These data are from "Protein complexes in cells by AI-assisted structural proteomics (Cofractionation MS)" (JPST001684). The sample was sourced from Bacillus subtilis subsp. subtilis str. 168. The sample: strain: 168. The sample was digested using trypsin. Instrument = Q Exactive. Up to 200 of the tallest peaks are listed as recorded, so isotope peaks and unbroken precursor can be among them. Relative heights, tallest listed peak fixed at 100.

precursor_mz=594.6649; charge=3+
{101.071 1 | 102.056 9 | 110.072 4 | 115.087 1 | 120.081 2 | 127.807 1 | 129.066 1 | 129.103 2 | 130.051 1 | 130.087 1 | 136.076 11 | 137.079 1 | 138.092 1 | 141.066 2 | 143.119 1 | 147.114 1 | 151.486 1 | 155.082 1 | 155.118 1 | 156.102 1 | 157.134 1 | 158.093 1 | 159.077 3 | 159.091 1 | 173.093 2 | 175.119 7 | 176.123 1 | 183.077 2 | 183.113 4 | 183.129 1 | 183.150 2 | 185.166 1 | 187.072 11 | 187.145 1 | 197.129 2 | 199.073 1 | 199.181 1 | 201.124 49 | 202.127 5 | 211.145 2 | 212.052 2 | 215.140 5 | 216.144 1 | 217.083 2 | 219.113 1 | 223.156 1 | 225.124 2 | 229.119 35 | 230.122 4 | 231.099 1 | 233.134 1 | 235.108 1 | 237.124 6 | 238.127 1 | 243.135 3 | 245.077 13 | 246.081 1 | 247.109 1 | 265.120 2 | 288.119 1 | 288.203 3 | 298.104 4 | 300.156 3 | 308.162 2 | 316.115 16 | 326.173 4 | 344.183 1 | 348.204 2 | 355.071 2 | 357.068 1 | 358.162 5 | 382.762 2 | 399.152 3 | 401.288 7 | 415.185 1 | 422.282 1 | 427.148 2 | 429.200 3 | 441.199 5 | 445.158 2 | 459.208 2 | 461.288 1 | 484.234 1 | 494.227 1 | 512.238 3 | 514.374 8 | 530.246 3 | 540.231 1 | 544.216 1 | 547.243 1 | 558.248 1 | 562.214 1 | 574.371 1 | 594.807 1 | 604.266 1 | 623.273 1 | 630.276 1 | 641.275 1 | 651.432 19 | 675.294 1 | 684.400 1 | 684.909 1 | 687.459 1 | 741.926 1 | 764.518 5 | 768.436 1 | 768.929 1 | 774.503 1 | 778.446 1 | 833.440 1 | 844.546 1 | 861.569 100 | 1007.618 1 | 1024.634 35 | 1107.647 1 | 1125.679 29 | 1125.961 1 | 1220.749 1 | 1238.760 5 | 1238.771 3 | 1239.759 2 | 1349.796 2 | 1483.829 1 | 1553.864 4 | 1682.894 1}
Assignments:
m/z 102.056: Imm-E
m/z 110.072: Imm-H
m/z 136.076: Imm-Y
m/z 137.079: Imm-Y M+1
m/z 158.093: y1-NH3
m/z 159.077: int(AD-CO)
m/z 175.119: y1
m/z 176.123: y1 M+1
m/z 183.150: int(PL-CO)
m/z 187.072: int(AD)
m/z 187.145: int(LT-CO)
m/z 197.129: int(LT-H2O)
m/z 201.124: a2
m/z 202.127: a2 M+1
m/z 211.145: int(PL)
m/z 215.140: int(LT)
m/z 216.144: int(LT) M+1
m/z 217.083: int(DE-CO)
m/z 225.124: int(EL-H2O)
m/z 229.119: b2
m/z 230.122: b2 M+1
m/z 237.124: int(TY-CO)
m/z 238.127: int(TY-CO) M+1
m/z 243.135: int(EL)
m/z 245.077: int(DE)
m/z 246.081: int(DE) M+1
m/z 247.109: int(TY-H2O)
m/z 265.120: int(TY)
m/z 288.203: y2
m/z 298.104: int(EAD-H2O)
m/z 300.156: b3
m/z 316.115: int(EAD)
m/z 326.173: int(ELT-H2O)
m/z 344.183: int(ELT)
m/z 348.204: int(PLH)
m/z 358.162: int(DEL)
m/z 382.762: y6^2
m/z 401.288: y3
m/z 415.185: b4
m/z 429.200: int(ADEL)
m/z 445.158: int(EADE)
m/z 459.208: int(DELT)
m/z 461.288: int(PLHI)
m/z 514.374: y4
m/z 574.371: int(PLHII)
m/z 651.432: y5
m/z 687.459: int(PLHIII)
m/z 741.926: y12^2
m/z 764.518: y6
m/z 768.436: y13-H2O^2
m/z 833.440: y14-NH3^2
m/z 844.546: y7-NH3
m/z 861.569: y7
m/z 1024.634: y8
m/z 1125.679: y9
m/z 1220.749: y10-H2O
m/z 1238.760: y10
m/z 1239.759: y10 M+1
m/z 1349.796: y11-H2O
m/z 1553.864: y13
Sequence: VEADELTYPLHIIIR, probability 99%
Modified residues: none | Theoretical neutral mass: 1780.9723 Da | Precursor error: +0.3 ppm | Observed mass: 1780.973 Da